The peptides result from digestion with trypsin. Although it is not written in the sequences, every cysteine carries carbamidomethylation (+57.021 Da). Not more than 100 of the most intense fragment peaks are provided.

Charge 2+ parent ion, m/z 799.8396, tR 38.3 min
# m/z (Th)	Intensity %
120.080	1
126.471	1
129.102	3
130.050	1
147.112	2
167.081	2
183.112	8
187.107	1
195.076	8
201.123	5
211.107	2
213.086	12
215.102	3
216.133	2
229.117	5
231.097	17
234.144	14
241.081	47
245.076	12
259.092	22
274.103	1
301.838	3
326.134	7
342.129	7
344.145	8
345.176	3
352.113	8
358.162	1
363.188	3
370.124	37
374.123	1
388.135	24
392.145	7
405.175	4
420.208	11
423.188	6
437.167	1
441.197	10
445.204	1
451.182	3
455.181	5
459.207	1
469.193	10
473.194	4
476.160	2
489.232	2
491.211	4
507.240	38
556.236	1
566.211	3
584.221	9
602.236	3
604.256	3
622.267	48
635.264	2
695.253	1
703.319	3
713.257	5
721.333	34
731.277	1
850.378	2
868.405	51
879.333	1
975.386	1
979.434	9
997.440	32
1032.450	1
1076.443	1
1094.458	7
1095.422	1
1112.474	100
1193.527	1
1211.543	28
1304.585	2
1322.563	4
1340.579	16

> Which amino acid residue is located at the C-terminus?
Lysine (K)

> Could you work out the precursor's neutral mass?
The expression (m/z − 1.00728) × 2 evaluates to 1597.665 Da.

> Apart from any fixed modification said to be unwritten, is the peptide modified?
No, none to report.

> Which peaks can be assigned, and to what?
- immonium F, 120.080
- y1-H2O, 129.102
- y1, 147.112
- internal VD-CO, 187.107
- internal EV-CO, 201.123
- internal EV-H2O, 211.107
- internal VD, 215.102
- y2-H2O, 216.133
- internal EV, 229.117
- a2, 231.097
- y2, 234.144
- b2-H2O, 241.081
- internal DE, 245.076
- b2, 259.092
- internal SGE, 274.103
- internal EVD-H2O, 326.134
- internal EVD, 344.145
- y3-H2O, 345.176
- internal EEV, 358.162
- y3, 363.188
- b3-H2O, 370.124
- b3, 388.135
- internal DEF, 392.145
- y4, 420.208
- b4-H2O, 469.193
- y5-H2O, 489.232
- internal VDEF, 491.211
- y5, 507.240
- b5-H2O, 584.221
- b5, 602.236
- y6-H2O, 604.256
- y6, 622.267
- y7-H2O, 703.319
- b6-H2O, 713.257
- y7, 721.333
- b6, 731.277
- y8, 868.405
- y9-H2O, 979.434
- y9, 997.440
- y10-H2O, 1094.458
- y10, 1112.474
- y11-H2O, 1193.527
- y11, 1211.543
- y12-H2O, 1322.563
- y12, 1340.579

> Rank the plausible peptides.
EEEVDEFVDSGESK
ID confidence: 0.99

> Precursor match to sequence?
A theoretical m/z of 799.8388 puts the error at +0.9 ppm.

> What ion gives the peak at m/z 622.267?
Ion: y6. m/z: 622.267. Corresponds to the last 6 residues (DSGESK), charge 1+.

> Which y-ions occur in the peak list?
y1, y2, y3, y4, y5, y6, y7, y8, y9, y10, y11 and y12.

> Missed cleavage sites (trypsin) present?
No site was missed.